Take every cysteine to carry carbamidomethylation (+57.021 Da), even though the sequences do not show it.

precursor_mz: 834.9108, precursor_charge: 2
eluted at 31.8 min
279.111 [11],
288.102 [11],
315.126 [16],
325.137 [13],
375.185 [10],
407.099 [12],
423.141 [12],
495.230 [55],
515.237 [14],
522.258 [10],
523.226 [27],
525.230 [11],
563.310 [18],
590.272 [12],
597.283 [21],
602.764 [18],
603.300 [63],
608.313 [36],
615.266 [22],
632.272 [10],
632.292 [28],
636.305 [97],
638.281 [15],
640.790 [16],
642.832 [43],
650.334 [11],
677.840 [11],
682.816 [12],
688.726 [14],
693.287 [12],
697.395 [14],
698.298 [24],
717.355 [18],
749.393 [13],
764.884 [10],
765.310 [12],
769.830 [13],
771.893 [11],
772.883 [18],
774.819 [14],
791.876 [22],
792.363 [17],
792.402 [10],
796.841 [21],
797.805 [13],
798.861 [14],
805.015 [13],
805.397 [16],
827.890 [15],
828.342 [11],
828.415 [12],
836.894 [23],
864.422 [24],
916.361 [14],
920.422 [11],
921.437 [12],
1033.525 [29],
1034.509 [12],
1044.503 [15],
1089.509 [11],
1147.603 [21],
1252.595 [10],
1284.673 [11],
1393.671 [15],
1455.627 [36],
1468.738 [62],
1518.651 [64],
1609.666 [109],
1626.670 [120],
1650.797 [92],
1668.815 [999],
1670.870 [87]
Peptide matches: {"AENAHILDGNASSLEK": "99%"}
Calculated mass: 1667.8115 Da
Precursor mass error: -2.7 ppm
Intensity explained: 55%
Backbone bonds with an ion: 11 of 15
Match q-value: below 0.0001
Precursor neutral mass: 1667.807 Da
Order not shown by the fragments: A1-E2, A4-H5, N10-A11, E15-K16
Peak annotations: b3 at 315.126 | a5 at 495.230 | b5 at 523.226 | y5 at 563.310 | b12++ at 597.283 | a6 at 608.313 | b13-NH3++ at 632.292 | b6 at 636.305 | b13++ at 640.790 | y13++ at 677.840 | b7 at 749.393 | y8 at 805.397 | b8 at 864.422 | y9 at 920.422 | b9 at 921.437 | y10 at 1033.525 | b11-NH3 at 1089.509 | b14 at 1393.671 | y14 at 1468.738 | precursor at 1668.815

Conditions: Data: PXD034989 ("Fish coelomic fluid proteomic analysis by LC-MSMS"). Protease for the digest: trypsin. Run on timsTOF Pro.